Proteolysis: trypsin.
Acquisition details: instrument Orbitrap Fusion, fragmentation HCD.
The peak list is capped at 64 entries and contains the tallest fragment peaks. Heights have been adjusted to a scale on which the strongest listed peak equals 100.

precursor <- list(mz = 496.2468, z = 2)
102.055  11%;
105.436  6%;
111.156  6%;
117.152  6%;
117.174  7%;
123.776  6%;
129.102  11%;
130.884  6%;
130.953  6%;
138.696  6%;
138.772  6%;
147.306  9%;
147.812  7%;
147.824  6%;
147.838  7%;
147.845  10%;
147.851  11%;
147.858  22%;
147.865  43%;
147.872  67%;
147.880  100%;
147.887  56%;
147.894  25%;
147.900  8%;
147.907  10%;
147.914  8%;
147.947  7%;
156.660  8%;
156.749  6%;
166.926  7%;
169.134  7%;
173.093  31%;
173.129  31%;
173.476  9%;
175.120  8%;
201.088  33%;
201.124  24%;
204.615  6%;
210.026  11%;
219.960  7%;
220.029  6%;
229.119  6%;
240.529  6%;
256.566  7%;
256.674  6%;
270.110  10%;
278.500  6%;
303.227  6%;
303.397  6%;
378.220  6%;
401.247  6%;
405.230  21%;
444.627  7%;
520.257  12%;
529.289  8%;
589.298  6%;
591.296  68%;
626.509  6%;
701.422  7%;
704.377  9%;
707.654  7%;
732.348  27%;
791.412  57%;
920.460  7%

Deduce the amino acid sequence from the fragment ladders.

Precursor m/z 496.2468, charge 2+, neutral mass 990.479 Da.

In the y series, reading runs from the C-terminus and begins at water plus a proton (19.018):
y1 175.120: +156.102 = R
y3 405.230: +230.110 = possibly E + T, or M + V
y4 520.257: +115.027 = D
y5 591.296: +71.039 = A
y6 704.377: +113.081 = L/I
y7 791.412: +87.035 = S
y8 920.460: +129.048 = E
Delta mass, final y ion to intact peptide (MH+): 71.03 = A

Together the steps give AESLAD{230.110}R, with each open stretch written as its mass. Leu and Ile weigh the same, so both are written L.

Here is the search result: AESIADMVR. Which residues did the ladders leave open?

- MV: calculated 230.109, observed 230.110
The peptide's calculated mass is 990.480 Da.

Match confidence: high
Annotation: 591.296 = y5 | 791.412 = y7 | 201.088 = b2 | 173.093 = a2 | 405.230 = y3 | 520.257 = y4 | 102.055 = immonium E | 270.110 = b3-H2O | 704.377 = y6 | 175.120 = y1 | 920.460 = y8